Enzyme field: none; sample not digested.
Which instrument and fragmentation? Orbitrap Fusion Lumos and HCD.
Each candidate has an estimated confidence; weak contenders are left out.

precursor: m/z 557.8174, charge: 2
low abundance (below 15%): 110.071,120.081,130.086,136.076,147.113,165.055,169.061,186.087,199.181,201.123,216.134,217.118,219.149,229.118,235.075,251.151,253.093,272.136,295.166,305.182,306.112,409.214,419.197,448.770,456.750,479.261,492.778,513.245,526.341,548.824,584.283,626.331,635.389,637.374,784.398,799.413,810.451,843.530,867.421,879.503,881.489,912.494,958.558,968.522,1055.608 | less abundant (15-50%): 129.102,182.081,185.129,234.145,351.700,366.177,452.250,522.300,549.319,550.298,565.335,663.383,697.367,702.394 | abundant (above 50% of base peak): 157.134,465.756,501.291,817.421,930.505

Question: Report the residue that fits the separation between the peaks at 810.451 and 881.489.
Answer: Observed difference: 71.038. Matching residue: alanine (A). Residue mass: 71.037.

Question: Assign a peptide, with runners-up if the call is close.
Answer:
- AIIDHIFASK (confidence 0.99)

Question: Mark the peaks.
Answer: y1 +K 147.113 | y2 +S 234.145 | y3 +A 305.182 | y4 +F 452.250 | y5 +I 565.335 | y6 +H 702.394 | y6++ 351.700 | y7 +D 817.421 | y7++ 409.214 | y8 +I 930.505 | y8++ 465.756 | y9++ +I 522.300 | b2 +AI 185.129 | b5 +IDH 550.298 | b6 +I 663.383 | b7 +F 810.451 | b8 +A 881.489 | b9 +S 968.522 | y1-H2O 129.102 | y1-NH3 130.086 | y2-H2O 216.134 | y2-NH3 217.118 | y7-H2O 799.413 | y8-H2O 912.494 | y8-H2O++ 456.750 | a2 157.134 | a6 635.389 | internal-ID-CO 201.123 | internal-ID 229.118 | internal-HI 251.151 | internal-DH 253.093 | internal-IDH 366.177 | internal-IIDH 479.261 | internal-DHIF 513.245 | imm H 110.071 | imm F 120.081

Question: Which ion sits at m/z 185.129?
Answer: The peak at m/z 185.129 comes from b2, that is, the first 2 residues (AI), charge 1+.